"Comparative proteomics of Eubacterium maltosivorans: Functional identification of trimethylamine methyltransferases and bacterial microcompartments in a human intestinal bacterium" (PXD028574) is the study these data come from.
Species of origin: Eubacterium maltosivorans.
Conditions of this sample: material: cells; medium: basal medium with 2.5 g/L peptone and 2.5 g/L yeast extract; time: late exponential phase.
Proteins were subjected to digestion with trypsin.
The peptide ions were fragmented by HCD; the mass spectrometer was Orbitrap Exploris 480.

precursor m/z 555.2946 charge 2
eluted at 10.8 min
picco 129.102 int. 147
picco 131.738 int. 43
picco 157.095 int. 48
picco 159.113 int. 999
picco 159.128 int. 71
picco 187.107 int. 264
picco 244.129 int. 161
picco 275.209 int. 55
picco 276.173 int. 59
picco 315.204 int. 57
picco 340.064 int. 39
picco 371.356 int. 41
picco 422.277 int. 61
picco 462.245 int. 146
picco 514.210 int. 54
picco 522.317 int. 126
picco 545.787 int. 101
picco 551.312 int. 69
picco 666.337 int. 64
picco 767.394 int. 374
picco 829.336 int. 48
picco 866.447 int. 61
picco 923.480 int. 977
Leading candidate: SVGVTDEFKK
ID confidence: almost certain
Other contenders: n/a
Modified residues: none; Formula: C49H80N12O17; Theoretical neutral mass: 1108.5764 Da; Precursor mass error: -1.6 ppm; Matched intensity: 84%; Bond coverage: 7 of 9; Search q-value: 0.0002; Measured neutral mass: 1108.575 Da
Fragment annotation:
129.102 y1-H2O
157.095 int. VG
159.113 a2
187.107 b2
244.129 b3
275.209 y2
422.277 y3
462.245 y8++
551.312 y4
666.337 y5
767.394 y6
866.447 y7
923.480 y8